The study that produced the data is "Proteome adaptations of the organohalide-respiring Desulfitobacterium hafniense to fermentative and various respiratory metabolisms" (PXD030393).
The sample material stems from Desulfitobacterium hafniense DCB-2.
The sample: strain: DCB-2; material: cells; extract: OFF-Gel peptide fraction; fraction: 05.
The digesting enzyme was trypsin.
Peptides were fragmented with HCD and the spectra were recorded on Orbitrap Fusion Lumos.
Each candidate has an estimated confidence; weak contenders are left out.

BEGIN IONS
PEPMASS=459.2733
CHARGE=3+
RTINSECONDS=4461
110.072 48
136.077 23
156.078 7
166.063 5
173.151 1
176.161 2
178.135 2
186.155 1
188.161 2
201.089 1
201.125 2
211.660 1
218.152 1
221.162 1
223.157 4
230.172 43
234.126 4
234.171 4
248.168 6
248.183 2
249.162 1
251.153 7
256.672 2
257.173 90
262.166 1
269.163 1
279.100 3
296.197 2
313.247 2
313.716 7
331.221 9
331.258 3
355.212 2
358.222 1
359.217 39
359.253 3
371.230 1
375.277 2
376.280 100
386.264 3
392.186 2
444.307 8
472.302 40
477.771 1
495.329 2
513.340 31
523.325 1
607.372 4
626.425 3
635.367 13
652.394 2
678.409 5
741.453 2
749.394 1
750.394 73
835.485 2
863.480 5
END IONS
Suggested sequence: (+229.16)-ELYDLHK(+229.16)
Certainty: near certain, 99%
Mods: a TMT 6/10/11-plex tag on the N-terminus and a TMT 6/10/11-plex tag on K7 | Calculated monoisotopic mass: 1374.7913 Da | Explained intensity: 88% | Cleavages seen: 6 of 6 | Source protein: lipoate--protein ligase (Dhaf_2894, B8FYJ4) | Protein's organism: Desulfitobacterium hafniense | Precursor neutral mass: 1374.798 Da
Labelled peaks: y1 = 376.280; y2(2+) = 257.173; b4 = 750.394; imm H = 110.072; tag ion = 230.172; b2 = 472.302; b1 = 359.217; y2 = 513.340; imm Y = 136.077; b3 = 635.367; a1 = 331.221; a2 = 444.307; int LH = 251.153; y3(2+) = 313.716; b5 = 863.480; a3 = 607.372; int LH-CO = 223.157; y3 = 626.425; int YD = 279.100; y1-NH3 = 359.253; y4 = 741.453; a5 = 835.485; y2-H2O = 495.329; int LYD = 392.186; y4(2+) = 371.230